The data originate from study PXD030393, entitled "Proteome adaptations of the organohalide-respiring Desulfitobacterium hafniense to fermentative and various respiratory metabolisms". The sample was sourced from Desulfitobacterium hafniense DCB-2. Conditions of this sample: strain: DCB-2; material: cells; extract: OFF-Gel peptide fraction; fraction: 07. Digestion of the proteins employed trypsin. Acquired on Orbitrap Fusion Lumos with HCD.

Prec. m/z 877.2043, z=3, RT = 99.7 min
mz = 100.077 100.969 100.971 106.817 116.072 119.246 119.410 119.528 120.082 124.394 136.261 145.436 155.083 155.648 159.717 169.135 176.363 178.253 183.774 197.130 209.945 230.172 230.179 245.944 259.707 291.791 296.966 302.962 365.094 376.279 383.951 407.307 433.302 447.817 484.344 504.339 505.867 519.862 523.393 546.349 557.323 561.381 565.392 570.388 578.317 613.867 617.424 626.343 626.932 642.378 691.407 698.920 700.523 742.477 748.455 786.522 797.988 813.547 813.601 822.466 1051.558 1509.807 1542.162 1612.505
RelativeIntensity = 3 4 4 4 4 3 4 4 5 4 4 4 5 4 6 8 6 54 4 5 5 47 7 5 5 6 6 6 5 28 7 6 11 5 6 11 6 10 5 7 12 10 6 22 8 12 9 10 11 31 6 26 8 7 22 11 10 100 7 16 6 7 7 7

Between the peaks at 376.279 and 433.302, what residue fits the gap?
The match is glycine (G): gap 57.023, residue mass 57.021.

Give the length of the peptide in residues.
Its length is 19 residues.

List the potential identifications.
  (+229.16)-K(+229.16)ILPGATLINVEDSSSLGK(+229.16), near certain

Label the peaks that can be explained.
cleaved tag = 230.172; y1 = 376.279; b3 2+ = 407.307; y2 = 433.302; b5 2+ = 484.344; b6 2+ = 519.862; b7-H2O 2+ = 561.381; b7 2+ = 570.388; b8 2+ = 626.932; b2 = 700.523; b3 = 813.601; y8 = 1051.558

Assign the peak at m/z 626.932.
m/z 626.932 represents b8 2+, namely the first 8 residues (KILPGATL), charge 2+.

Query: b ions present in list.
b2, b3, b5, b6, b7 and b8.

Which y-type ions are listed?
y1, y2 and y8.

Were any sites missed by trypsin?
Missed after K1; count 1.